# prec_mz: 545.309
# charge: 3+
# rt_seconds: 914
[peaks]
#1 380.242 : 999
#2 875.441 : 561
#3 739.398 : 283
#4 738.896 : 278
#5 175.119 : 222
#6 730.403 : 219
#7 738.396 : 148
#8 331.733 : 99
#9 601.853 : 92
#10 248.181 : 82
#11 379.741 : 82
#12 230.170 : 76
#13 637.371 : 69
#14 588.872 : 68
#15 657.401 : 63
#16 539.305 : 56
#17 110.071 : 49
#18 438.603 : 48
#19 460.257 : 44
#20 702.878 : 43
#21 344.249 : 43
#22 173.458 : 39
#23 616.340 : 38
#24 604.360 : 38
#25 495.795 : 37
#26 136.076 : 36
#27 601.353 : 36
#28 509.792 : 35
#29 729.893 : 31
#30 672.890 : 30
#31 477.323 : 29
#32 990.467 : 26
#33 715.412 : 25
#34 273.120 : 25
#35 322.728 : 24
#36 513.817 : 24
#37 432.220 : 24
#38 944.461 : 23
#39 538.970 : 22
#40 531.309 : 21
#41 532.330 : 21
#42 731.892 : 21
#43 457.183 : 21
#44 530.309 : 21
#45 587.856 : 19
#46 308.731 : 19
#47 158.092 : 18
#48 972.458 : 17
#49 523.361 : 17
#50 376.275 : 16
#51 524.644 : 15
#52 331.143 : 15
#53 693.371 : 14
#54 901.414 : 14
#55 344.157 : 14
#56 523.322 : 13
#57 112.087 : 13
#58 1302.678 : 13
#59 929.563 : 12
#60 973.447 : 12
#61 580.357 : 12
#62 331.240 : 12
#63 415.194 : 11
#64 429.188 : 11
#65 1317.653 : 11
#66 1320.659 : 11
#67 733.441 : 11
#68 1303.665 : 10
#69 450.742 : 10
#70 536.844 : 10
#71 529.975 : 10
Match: [TMT6plex]-GK[TMT6plex]N[Deamidated]C[Carbamidomethyl]VAIAADR, 99%
Formula: C63[13C]8H122N18[15N]2O21S; Calculated mass: 1632.9023 Da; Cleavages seen: 8 of 10; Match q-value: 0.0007; Protein: Proteasome subunit beta type-3 (PSMB3, P49720); Residues: 16-26; Organism: Homo sapiens; Measured neutral mass: 1632.905 Da
Fragment ions: imm. R-NH3 112.09, y1-NH3 158.09, y1 175.12, tag ion 230.17, y2-NH3 273.12, b2^2+ 322.73, internal-C[Carbamidomethyl]VA 331.14, y3-NH3 344.16, b3^2+ 380.24, y4-NH3 415.19, y4 432.22, b4^2+ 460.26, b5^2+ 509.79, parent-H2O^3+ 539.31, b7^2+ 601.85, y6 616.34, b8^2+ 637.37, b9^2+ 672.89, y7 715.41, b10^2+ 730.40, y8 875.44, y9-H2O 972.46, y9-NH3 973.45, y9 990.47

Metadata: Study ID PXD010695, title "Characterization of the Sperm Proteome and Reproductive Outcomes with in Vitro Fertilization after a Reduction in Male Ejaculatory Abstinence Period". The sample under study is from Homo sapiens. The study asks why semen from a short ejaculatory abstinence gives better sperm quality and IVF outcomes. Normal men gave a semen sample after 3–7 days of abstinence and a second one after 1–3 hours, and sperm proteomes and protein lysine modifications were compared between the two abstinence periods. Sample conditions: material: sperm from semen; clinical group: normal. Peptides were generated by digestion with trypsin. MS2 spectra: HCD, acquired on Orbitrap Fusion.